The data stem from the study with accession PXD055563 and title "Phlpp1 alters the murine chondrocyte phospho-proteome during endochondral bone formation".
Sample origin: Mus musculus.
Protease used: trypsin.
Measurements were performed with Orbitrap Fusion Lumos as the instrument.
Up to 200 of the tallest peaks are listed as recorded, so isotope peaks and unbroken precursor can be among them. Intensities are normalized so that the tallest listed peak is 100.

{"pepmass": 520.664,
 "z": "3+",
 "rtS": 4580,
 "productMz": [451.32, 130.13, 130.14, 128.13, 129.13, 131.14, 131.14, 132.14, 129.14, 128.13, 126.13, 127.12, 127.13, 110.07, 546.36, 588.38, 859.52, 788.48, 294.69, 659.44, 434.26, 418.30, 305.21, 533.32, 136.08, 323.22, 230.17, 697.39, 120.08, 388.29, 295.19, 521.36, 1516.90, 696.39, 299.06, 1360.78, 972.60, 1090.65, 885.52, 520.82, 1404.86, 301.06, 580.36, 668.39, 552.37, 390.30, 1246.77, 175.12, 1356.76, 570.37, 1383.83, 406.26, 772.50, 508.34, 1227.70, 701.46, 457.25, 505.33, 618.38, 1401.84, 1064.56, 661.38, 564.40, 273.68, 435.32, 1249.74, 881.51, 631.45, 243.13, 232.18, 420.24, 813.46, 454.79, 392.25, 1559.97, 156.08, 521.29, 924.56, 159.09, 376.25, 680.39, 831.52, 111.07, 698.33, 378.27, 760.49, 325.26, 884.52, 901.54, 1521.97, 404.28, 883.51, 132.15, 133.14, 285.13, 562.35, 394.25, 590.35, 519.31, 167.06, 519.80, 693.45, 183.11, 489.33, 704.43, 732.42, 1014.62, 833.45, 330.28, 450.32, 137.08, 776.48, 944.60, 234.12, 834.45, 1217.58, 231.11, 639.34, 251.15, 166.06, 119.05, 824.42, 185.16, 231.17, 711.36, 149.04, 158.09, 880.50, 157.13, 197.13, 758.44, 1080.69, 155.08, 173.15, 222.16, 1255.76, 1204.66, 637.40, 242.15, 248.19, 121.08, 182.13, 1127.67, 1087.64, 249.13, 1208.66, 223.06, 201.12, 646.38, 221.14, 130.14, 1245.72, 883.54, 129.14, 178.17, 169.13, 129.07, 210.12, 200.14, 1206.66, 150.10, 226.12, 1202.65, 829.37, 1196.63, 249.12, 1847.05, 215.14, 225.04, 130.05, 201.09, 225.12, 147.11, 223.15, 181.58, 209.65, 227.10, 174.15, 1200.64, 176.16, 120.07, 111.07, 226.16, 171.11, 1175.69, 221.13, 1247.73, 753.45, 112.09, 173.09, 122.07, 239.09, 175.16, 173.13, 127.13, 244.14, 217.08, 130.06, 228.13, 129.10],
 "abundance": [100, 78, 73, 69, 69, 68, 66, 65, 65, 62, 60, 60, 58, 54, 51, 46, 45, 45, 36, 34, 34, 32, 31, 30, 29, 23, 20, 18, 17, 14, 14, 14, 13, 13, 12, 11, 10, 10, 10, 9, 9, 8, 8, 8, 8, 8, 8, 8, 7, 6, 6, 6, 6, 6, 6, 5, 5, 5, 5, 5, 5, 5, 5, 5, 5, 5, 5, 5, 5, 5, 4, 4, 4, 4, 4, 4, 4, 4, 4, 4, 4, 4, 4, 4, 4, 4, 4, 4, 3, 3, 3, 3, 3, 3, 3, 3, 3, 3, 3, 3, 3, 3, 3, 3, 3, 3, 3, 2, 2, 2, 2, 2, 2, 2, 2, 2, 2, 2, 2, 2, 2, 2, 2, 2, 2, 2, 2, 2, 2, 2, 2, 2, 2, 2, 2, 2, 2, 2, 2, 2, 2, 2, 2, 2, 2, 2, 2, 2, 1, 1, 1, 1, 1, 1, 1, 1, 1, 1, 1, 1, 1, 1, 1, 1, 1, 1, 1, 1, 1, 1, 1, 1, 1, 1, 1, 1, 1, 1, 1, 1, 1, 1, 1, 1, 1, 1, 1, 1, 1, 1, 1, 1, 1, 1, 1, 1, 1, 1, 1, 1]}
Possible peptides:
1. [TMTpro]-LQLEAIHK[TMTpro] - 99%
Monoisotopic mass: 1558.9692 Da
Backbone bonds with an ion: 7 of 7
Order not shown by the fragments: none
What each peak is: 110.07 is immonium H; 111.07 is immonium H 13C; 126.13 is reporter; 127.12 is reporter; 127.13 is reporter; 127.13 is reporter; 128.13 is reporter; 128.13 is reporter; 129.13 is reporter; 129.14 is reporter; 129.14 is reporter; 130.13 is reporter; 130.14 is reporter; 130.14 is reporter; 131.14 is reporter; 131.14 is reporter; 132.14 is reporter; 132.15 is reporter; 133.14 is reporter; 173.09 is internal-EA-CO; 201.09 is internal-EA; 215.14 is internal-LE-CO; 223.15 is internal-IH-CO; 225.12 is internal-LE-H2O; 226.16 is y1(2+); 242.15 is internal-QL; 243.13 is internal-LE; 244.14 is internal-LE 13C; 251.15 is internal-IH; 294.69 is y2(2+); 295.19 is y2(2+) 13C; 305.21 is cleaved tag; 390.30 is a1; 418.30 is b1; 451.32 is y1; 546.36 is b2; 570.37 is y2-H2O; 588.38 is y2; 631.45 is a3; 659.44 is b3; 701.46 is y3; 760.49 is a4; 772.50 is y4; 788.48 is b4; 831.52 is a5; 859.52 is b5; 883.54 is y5-H2O; 884.52 is y5-NH3; 901.54 is y5; 944.60 is a6; 972.60 is b6; 1014.62 is y6; 1559.97 is prec